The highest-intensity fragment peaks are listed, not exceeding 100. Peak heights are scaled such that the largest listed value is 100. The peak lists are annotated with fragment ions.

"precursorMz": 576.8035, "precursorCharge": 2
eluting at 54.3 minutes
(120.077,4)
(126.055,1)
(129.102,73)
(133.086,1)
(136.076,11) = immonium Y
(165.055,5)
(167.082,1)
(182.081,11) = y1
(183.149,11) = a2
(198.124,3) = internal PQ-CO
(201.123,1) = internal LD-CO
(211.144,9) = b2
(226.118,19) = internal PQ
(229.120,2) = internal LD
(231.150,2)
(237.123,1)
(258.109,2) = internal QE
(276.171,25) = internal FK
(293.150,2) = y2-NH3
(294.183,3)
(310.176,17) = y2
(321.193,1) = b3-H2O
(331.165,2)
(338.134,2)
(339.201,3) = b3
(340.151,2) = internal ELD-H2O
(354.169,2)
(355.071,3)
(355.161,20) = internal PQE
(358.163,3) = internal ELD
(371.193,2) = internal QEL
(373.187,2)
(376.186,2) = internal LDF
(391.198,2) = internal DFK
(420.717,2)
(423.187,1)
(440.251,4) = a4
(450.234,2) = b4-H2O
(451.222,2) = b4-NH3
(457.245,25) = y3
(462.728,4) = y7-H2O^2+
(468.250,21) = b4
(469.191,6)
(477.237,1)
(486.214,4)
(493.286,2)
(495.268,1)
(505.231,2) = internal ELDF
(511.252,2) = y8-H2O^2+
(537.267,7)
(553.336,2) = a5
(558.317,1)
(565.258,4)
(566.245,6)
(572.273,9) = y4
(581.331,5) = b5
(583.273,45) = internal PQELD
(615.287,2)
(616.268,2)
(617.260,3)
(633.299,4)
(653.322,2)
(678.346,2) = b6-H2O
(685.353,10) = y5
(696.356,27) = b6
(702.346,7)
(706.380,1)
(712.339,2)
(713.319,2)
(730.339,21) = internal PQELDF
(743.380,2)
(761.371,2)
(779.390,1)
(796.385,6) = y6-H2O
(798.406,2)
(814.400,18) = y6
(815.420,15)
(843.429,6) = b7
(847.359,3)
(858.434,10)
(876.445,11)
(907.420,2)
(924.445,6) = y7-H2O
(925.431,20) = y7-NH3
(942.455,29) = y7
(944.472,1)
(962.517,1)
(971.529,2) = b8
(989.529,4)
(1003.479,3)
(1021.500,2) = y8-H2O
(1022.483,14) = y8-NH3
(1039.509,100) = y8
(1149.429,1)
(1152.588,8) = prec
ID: LPQELDFKY 99%
Modifications: none; Formula: C55H81N11O16; Calculated mass: 1151.5863 Da; Precursor mass error: +5.3 ppm; Bond coverage: 8 of 8; Protein: Protein TASOR 2 (TASOR2, Q5VWN6); Protein positions: 49-57; Species: Homo sapiens

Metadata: The sample was obtained from Homo sapiens. Experimental condition: strain: C1R.B*35:01; material: B-lymphoblastoid cells; genotype: transfected with HLA-B*35:01; treatment: uninfected; extract: HLA class I peptides immunopurified with W6/32 antibody; fraction: pool 3. The peptides were not produced by a protease digestion step. The instrument was Q Exactive.